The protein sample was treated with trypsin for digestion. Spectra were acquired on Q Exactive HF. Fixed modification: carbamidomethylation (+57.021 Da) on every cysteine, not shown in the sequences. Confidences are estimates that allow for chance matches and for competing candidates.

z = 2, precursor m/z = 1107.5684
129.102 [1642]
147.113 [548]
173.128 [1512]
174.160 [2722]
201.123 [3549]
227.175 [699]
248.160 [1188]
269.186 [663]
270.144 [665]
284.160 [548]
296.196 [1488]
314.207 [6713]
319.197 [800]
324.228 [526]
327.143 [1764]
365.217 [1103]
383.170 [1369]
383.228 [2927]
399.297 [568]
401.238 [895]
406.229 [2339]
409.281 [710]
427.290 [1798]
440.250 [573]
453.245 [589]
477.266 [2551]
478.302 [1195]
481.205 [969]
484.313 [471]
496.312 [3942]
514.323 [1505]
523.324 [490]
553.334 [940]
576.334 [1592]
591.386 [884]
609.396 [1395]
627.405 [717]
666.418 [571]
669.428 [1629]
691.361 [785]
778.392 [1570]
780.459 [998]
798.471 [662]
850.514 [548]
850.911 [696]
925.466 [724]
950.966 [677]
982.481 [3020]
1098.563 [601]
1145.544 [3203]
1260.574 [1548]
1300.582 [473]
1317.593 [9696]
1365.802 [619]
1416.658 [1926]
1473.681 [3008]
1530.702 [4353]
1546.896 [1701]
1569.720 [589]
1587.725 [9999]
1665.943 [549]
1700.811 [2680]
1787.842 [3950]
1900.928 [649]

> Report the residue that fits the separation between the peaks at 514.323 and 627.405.
Spacing 113.082 -> leucine or isoleucine (L/I), residue mass 113.084.

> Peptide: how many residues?
23 amino acid residues.

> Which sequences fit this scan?
TVLLSLGGGVGDYGFSDVASATK
Estimated confidence: near certain, 99%

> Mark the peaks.
1587.73 is y17; 1317.59 is y13; 314.21 is b3; 1530.70 is y16; 1787.84 is y19; 496.31 is b5-H2O; 201.12 is b2; 1145.54 is y11; 982.48 is y10; 1473.68 is y15; 1700.81 is y18; 477.27 is y5; 406.23 is y4; 1416.66 is y14; 427.29 is b4; 129.10 is y1-H2O; 576.33 is y6; 778.39 is y8; 1260.57 is y12; 173.13 is a2; 514.32 is b5; 296.20 is b3-H2O; 609.40 is b6-H2O; 248.16 is y2; 780.46 is b9-H2O; 319.20 is y3; 691.36 is y7; 925.47 is y9; 627.41 is b6; 409.28 is b4-H2O; 227.18 is internal-LL; 850.91 is y18++; 950.97 is y20++; 798.47 is b9; 1900.93 is y20; 1098.56 is parent-H2O++; 1569.72 is y17-H2O; 666.42 is b7-H2O; 399.30 is a4; 147.11 is y1
Likely co-fragmented peptide: IPILIYHGAIDQIVPIVNVK, charge 2, m/z 1108.16; its peaks: 324.23 is b3; 669.43 is y6; 850.51 is b7; 1365.80 is y13; 1546.90 is b14